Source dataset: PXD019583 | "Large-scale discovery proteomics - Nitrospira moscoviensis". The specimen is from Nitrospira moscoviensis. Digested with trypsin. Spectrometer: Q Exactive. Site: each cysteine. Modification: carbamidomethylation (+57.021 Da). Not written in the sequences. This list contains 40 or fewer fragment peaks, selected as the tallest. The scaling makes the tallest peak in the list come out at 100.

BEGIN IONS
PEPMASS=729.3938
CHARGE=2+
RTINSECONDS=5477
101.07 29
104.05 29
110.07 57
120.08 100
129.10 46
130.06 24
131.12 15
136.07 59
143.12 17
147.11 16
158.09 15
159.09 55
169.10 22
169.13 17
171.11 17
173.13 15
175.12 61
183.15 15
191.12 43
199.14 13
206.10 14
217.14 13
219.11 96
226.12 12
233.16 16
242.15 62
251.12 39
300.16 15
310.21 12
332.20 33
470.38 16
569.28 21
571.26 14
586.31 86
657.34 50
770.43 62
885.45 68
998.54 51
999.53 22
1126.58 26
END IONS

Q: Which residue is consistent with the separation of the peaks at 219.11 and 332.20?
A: Delta = 113.09; match: leucine or isoleucine (L/I) (residue mass 113.08).

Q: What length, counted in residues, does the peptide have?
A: Number of residues: 13.

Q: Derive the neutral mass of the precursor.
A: Taking the proton mass 1.00728 off the m/z and then multiplying by 2 gives 1456.773 Da.

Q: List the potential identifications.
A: AFLQLDLAPGAWR (0.99)

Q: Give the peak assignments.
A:
175.12: y1
586.31: y5
657.34: y6
770.43: y7
885.45: y8
998.54: y9
219.11: b2
332.20: b3
158.09: y1-NH3
569.28: y5-NH3
191.12: a2
169.10: int AP
226.12: int APG
242.15: int LQ
300.16: int DLA
101.07: Imm-Q
120.08: Imm-F
159.09: Imm-W

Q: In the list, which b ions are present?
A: b2 and b3.

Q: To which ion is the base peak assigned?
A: m/z 120.08 is identified as Imm-F, representing the immonium ion of phenylalanine.